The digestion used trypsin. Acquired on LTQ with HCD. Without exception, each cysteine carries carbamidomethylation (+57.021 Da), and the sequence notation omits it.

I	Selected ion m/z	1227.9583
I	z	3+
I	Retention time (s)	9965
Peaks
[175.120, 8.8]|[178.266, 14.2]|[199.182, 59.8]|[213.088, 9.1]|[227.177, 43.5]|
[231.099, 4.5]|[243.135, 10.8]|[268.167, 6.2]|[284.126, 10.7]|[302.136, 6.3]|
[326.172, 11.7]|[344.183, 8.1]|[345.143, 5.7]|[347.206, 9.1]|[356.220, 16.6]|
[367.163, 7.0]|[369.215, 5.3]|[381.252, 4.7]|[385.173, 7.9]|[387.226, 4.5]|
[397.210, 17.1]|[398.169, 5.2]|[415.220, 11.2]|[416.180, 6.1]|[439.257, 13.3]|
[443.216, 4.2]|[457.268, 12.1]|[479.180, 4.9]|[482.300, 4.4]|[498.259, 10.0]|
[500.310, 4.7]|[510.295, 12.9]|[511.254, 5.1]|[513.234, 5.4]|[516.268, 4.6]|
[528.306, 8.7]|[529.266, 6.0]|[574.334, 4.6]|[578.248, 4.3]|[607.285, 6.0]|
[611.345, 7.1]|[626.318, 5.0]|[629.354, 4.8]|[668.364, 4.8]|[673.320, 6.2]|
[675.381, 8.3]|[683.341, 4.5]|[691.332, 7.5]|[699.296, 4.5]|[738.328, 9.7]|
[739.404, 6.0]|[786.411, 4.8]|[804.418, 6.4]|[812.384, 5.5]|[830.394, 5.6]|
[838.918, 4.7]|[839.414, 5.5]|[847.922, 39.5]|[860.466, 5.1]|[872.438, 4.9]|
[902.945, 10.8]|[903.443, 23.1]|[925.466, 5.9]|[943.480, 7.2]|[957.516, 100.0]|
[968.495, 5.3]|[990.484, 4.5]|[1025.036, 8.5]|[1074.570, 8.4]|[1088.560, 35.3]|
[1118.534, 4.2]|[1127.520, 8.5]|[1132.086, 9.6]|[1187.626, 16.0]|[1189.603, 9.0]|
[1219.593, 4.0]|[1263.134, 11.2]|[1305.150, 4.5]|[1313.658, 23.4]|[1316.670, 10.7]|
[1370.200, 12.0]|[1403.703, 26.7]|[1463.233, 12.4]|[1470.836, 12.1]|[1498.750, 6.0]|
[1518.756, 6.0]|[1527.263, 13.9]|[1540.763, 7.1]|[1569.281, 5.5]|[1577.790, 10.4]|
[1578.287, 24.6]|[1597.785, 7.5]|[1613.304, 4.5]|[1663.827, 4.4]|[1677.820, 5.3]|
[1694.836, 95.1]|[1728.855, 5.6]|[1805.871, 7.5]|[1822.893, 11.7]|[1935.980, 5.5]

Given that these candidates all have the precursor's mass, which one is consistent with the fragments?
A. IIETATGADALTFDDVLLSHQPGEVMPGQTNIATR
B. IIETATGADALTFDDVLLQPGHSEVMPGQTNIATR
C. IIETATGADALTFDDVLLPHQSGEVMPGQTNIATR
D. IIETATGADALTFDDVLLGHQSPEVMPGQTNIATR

Final answer: B, IIETATGADALTFDDVLLQPGHSEVMPGQTNIATR. Matching the b and y ions to the spectrum gives 32 for A, 37 for B, 32 for C and 32 for D.

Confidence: 99%
Ion assignments: y9 957.516, y16 1694.836, a2 199.182, b2 227.177, y16++ 847.922, y10 1088.560, y13 1403.703, y30++ iso1 1578.287, y24++ 1313.658, y17-NH3++ 903.443, b3 356.220, y11 1187.626, y29++ 1527.263, b4-H2O 439.257, b5-H2O 510.295, y27++ 1463.233, b4 457.268, y25++ 1370.200, int. IET-H2O 326.172, y17 1822.893, y23++ 1263.134, int. IETA 415.220, y17-H2O++ 902.945, int. IE 243.135, y12 1316.670, int. ETA-H2O 284.126, y30++ 1577.790, y21++ 1132.086, int. ET-H2O 213.088, y3 347.206, y22++ 1189.603, y1 175.120, b5 528.306, y19++ 1025.036, y20++ 1074.570, y6 675.381, int. IET 344.183, y17-NH3 1805.871, y15 1597.785, b10 943.480, y14 1540.763, b6-H2O 611.345, int. ETA 302.136, int. PGHSEV 607.285, y28++ 1498.750, b8-H2O 739.404, y29-NH3++ 1518.756, b10-H2O 925.466, int. TGAD 345.143, y30-NH3++ 1569.281, y18 1935.980, y16-NH3++ 839.414, y16-NH3 1677.820, y18++ 968.495, y8 860.466, int. TFDD 479.180, b9 872.438, b7-H2O 668.364, y7-NH3 786.411, b6 629.354, y16-H2O++ 838.918, a5 500.310, y5 574.334, y24-NH3++ 1305.150, int. ET 231.099, y31++ 1613.304, y32++ 1663.827, int. DDVL 443.216